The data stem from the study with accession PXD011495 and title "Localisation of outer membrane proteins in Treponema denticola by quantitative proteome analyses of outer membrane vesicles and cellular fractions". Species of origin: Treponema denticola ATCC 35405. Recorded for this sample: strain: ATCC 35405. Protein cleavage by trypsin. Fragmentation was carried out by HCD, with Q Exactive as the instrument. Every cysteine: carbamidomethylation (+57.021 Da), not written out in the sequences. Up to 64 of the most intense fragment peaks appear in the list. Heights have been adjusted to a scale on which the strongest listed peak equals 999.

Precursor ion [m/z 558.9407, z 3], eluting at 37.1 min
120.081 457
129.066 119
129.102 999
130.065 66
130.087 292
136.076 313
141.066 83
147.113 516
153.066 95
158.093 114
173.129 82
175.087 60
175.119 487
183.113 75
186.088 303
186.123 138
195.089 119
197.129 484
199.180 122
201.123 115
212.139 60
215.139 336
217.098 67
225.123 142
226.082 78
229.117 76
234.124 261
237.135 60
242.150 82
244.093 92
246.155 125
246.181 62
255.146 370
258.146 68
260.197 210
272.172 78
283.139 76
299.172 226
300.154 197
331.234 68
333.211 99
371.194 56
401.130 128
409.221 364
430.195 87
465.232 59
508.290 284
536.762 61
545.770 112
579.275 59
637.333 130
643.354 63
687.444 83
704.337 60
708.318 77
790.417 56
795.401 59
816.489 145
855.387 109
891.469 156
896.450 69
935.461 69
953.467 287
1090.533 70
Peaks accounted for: y1 = 175.119, y2 = 246.155, y3 = 409.221, y4 = 508.290, y5 = 637.333, y7 = 795.401, y8 = 896.450, y9 = 953.467, y10 = 1090.533, y10++ = 545.770, y1-NH3 = 158.093, y9-H2O = 935.461, y10-H2O++ = 536.762, b2-H2O = 225.123, b6-H2O = 704.337, a2 = 215.139, imm. Y = 136.076
Ranked matches: {"ELENVHGTGTEVYAR": "firm, 99%"}
Chemical formula: C71H111N21O26
Calculated mass: 1673.8009 Da
Precursor mass error: -0.4 ppm
Cleavages seen: 9 of 14
From protein: Uncharacterized protein (TDE_1855, Q73LK7)
Position in protein: 17-31
Precursor neutral mass: 1673.800 Da
Order not fixed by the main ion series: E1-V5, G9-T10